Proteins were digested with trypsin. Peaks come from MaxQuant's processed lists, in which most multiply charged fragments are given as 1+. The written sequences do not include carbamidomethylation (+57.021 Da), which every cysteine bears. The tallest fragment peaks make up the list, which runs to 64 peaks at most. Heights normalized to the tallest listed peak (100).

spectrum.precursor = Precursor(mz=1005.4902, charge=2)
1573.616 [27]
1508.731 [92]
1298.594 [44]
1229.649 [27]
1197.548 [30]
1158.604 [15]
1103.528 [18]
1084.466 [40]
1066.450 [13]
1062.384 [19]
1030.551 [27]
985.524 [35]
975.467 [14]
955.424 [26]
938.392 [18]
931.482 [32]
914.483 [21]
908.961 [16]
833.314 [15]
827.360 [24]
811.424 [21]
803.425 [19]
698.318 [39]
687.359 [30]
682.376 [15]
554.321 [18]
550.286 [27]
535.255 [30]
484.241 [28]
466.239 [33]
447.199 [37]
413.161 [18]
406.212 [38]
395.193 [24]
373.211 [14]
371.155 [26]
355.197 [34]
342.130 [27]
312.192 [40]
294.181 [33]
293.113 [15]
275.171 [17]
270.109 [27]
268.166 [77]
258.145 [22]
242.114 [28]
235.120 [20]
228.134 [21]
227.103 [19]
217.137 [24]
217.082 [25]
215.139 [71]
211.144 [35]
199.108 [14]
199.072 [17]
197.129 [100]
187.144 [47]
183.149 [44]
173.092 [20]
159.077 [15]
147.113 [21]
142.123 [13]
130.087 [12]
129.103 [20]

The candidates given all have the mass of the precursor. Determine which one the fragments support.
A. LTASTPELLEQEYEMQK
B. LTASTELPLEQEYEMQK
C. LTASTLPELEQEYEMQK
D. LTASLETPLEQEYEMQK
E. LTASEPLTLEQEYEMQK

E: LTASEPLTLEQEYEMQK.

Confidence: 99%
Fragment assignments: 129.103 = y1-H2O+, 130.087 = y1-NH3+, 147.113 = y1+, 159.077 = int. AS, 173.092 = int. TA, 183.149 = int. PL-CO, 187.144 = a2+, 197.129 = b2-H2O+, 199.072 = int. SE-H2O, 199.108 = int. EP-CO, 211.144 = int. PL, 215.139 = b2+, 217.082 = int. SE, 227.103 = int. EP, 258.145 = y2-NH3+, 268.166 = b3-H2O+, 275.171 = y2+, 293.113 = int. EY, 294.181 = int. PLT-H2O, 312.192 = int. PLT, 355.197 = b4-H2O+, 373.211 = b4+, 406.212 = y3+, 484.241 = b5-H2O+, 535.255 = y4+, 554.321 = int. PLTLE, 682.376 = int. PLTLEQ, 698.318 = y5+, 827.360 = y6+, 938.392 = y7-NH3+, 955.424 = y7+, 1066.450 = y8-H2O+, 1084.466 = y8+, 1197.548 = y9+, 1298.594 = y10+, 1508.731 = y12+